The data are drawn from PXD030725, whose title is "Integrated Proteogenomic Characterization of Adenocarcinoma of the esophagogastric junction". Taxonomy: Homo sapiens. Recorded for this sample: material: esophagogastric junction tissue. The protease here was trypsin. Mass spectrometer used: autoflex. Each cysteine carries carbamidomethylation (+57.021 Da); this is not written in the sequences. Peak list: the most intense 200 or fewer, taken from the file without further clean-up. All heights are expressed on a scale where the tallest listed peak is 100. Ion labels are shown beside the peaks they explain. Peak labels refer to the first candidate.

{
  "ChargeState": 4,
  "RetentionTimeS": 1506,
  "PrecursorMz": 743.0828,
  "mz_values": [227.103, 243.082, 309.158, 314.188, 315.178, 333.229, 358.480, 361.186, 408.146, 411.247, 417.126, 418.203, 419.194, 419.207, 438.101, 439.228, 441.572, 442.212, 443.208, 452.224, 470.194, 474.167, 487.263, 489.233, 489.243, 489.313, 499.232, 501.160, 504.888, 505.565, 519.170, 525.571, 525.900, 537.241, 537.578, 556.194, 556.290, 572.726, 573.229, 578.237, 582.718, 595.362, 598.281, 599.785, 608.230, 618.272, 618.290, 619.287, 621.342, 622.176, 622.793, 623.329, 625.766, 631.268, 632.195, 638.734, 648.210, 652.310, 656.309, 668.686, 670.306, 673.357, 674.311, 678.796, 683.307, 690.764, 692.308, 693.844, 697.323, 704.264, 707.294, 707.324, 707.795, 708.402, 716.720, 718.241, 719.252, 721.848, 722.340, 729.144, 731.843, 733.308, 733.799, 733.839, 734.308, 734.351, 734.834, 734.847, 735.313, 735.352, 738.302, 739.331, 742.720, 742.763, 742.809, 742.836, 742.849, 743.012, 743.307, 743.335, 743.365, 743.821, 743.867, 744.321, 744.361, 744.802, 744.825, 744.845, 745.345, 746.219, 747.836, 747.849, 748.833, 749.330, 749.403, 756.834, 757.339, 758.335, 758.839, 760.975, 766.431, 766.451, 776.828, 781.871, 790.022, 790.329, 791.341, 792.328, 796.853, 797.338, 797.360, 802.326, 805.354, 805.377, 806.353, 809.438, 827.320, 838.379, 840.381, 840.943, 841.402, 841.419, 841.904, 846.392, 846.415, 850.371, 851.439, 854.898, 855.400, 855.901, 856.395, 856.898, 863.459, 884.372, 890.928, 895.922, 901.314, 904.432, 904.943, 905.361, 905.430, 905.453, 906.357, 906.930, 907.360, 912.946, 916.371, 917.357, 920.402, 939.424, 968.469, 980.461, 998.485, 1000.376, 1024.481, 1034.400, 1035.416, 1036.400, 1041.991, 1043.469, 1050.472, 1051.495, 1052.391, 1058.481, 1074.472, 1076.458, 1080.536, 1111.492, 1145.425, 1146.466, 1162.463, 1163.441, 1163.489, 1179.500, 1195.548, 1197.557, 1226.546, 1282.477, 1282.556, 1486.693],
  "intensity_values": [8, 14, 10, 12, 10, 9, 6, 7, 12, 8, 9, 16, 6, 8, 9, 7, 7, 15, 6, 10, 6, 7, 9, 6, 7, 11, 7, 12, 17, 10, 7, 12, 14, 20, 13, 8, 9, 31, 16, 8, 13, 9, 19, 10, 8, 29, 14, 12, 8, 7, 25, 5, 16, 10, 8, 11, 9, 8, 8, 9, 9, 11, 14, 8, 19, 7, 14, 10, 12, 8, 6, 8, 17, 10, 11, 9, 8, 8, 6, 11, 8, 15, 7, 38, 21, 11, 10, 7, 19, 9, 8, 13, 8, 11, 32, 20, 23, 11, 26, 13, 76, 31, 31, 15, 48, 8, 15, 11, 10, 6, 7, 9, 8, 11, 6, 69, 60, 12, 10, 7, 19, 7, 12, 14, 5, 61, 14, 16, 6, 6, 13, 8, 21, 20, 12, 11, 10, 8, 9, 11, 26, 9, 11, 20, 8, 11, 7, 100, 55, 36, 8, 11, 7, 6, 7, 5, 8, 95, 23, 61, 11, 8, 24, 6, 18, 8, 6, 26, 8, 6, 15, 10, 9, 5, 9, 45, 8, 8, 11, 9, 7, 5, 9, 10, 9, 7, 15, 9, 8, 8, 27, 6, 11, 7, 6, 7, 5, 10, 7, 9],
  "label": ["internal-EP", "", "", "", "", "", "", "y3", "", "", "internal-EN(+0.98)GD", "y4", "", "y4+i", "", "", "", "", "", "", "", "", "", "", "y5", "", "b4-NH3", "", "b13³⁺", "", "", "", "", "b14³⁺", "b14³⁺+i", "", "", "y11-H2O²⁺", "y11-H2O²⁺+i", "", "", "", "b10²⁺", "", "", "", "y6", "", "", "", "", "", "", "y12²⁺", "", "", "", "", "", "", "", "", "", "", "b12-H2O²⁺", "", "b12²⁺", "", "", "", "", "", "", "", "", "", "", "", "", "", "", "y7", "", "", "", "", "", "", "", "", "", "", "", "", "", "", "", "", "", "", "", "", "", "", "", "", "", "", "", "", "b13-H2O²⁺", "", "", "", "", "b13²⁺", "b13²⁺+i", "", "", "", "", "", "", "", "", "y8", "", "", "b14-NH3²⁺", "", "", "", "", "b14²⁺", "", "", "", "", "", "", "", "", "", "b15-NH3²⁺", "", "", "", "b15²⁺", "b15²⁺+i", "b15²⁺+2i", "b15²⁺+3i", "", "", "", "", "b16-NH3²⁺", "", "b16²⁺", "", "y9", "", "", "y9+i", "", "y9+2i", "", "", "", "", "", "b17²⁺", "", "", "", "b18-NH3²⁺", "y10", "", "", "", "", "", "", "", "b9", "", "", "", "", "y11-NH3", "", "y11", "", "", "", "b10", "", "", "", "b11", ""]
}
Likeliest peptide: FPDREENAVHSTEPVVQEN(+0.98)GDEAGEGR, confident, 99%
PTMs: deamidation on N19 | Formula: C122H185N37O50 | Precursor error: -1.7 ppm | Backbone bonds with an ion: 16 of 26 | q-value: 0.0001 | Protein: Vigilin (HDLBP, Q00341) | Location: 909-935